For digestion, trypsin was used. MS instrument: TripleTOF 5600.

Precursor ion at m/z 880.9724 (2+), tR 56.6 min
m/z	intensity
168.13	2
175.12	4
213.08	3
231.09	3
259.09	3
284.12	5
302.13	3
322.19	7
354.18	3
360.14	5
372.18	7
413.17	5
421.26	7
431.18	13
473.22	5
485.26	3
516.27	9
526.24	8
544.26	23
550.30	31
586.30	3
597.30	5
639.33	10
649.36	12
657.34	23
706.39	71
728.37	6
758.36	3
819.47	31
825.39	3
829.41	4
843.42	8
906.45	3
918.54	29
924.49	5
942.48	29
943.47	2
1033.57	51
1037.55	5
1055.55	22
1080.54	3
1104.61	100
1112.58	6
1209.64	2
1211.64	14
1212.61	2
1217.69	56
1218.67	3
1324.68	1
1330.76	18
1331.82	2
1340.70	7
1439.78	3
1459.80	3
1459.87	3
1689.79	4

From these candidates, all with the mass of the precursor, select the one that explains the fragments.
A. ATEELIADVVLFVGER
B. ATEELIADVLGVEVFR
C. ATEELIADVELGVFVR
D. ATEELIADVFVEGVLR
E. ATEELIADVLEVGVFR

B, that is, ATEELIADVLGVEVFR. b and y ions matched: 14 for A, 24 for B, 16 for C, 14 for D and 20 for E.

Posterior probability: 0.99
Fragment annotation:
1104.61 y(10)
706.39 y(6)
1217.69 y(11)
1033.57 y(9)
819.47 y(7)
550.30 y(4)
918.54 y(8)
942.48 b(9)
544.26 b(5)
657.34 b(6)
1055.55 b(10)
1330.76 y(12)
1211.64 b(12)
431.18 b(4)
649.36 y(5)
639.33 b(6)-H2O
516.27 a(5)
843.42 b(8)
526.24 b(5)-H2O
421.26 y(3)
322.19 y(2)
372.18 int EEL
1340.70 b(13)
1112.58 b(11)
728.37 b(7)
284.12 b(3)-H2O
360.14 int TEE
413.17 b(4)-H2O
1037.55 b(10)-H2O
175.12 y(1)
1459.80 y(13)
485.26 int EELI
825.39 b(8)-H2O
1439.78 b(14)
259.09 int EE